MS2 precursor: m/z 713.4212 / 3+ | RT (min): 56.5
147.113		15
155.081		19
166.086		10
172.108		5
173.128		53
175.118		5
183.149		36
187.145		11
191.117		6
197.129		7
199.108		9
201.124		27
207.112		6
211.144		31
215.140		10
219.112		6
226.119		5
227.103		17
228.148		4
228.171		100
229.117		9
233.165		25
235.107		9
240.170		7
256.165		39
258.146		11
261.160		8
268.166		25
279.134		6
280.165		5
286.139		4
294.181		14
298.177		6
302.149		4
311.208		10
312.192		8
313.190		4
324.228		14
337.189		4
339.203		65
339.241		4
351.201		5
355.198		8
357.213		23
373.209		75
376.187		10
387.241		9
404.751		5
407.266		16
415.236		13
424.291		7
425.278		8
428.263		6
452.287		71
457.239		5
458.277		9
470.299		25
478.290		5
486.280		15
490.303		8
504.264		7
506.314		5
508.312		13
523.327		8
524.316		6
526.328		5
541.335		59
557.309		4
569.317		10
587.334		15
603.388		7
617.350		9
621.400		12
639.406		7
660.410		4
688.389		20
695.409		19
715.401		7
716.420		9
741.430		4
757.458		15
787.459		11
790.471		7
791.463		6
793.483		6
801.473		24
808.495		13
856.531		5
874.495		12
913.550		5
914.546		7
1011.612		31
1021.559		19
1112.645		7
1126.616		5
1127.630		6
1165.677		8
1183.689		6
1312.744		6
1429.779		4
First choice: (+57.02)-VVTIAPGLFATPLLTTLPEK (leaning, 70%) or other (doubtful, 30%)
Observed mass: 2137.242 Da
Marked peaks:
a2 228.171
y3 373.209
b4-H2O 452.287
b3-H2O 339.203
b5 541.335
int(VT-CO) 173.128
b2 256.165
int(PL-CO) 183.149
y9 1011.612
int(PL) 211.144
int(VT) 201.124
int(LF-CO) 233.165
int(PGL) 268.166
b4 470.299
y7 801.473
b3 357.213
y6 688.389
int(PG) 155.081
b7 695.409
int(PE) 227.103
y1 147.113
int(TPL-H2O) 294.181
int(PLL) 324.228
b8 808.495
int(PGLF) 415.236
y2-H2O 258.146
int(TI-CO) 187.145
int(TI) 215.140
int(TP) 199.108
int(LF) 261.160
int(TPLL) 425.278
y11-H2O 1165.677
int(TPL) 312.192
y3-H2O 355.198
b5-H2O 523.327
int(PLLTTL) 639.406
int(TI-H2O) 197.129
int(FA) 219.112
int(FA-CO) 191.117
y11 1183.689
y12-H2O 1312.744
int(PLLTT) 526.328
y9 2+ 506.314
int(APG) 226.119

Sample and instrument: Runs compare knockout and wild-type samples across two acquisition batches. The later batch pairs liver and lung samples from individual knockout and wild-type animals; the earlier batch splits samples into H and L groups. Experimental condition: genotype: wild type. The protein sample was treated with trypsin for digestion. Tandem mass spectra were obtained by HCD.